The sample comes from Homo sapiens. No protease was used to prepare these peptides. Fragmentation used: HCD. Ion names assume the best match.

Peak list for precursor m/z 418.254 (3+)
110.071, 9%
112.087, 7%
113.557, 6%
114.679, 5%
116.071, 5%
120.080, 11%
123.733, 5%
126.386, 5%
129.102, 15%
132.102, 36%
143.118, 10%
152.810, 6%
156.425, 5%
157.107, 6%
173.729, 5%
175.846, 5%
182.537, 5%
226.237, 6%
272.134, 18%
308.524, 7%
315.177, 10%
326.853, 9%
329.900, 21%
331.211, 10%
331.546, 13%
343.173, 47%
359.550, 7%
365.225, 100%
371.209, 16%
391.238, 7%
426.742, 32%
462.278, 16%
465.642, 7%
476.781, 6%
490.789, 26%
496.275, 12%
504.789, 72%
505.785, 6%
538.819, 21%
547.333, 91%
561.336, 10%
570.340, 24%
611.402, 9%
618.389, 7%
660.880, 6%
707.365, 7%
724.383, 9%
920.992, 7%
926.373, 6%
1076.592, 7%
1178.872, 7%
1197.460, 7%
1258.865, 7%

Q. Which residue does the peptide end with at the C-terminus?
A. Residue: leucine or isoleucine (L/I).

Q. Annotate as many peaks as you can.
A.
112.087: immonium R-NH3
132.102: y(1)
272.134: b(2)
315.177: a(3)
343.173: b(3)
426.742: b(8)++
496.275: b(10)-NH3++
504.789: b(10)++
561.336: b(11)++
707.365: b(7)-NH3
724.383: b(7)

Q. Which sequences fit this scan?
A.
* RDAPAGRKVGLI (confidence 99%)

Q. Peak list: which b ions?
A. b2, b3, b7, b8, b10 and b11.

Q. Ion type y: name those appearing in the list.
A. y1.

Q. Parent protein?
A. Large ribosomal subunit protein uL2 (RPL8, P62917), residues 227 to 238.

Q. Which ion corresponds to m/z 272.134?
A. The identity of the m/z 272.134 peak is b(2): the first 2 residues (RD), charge 1+.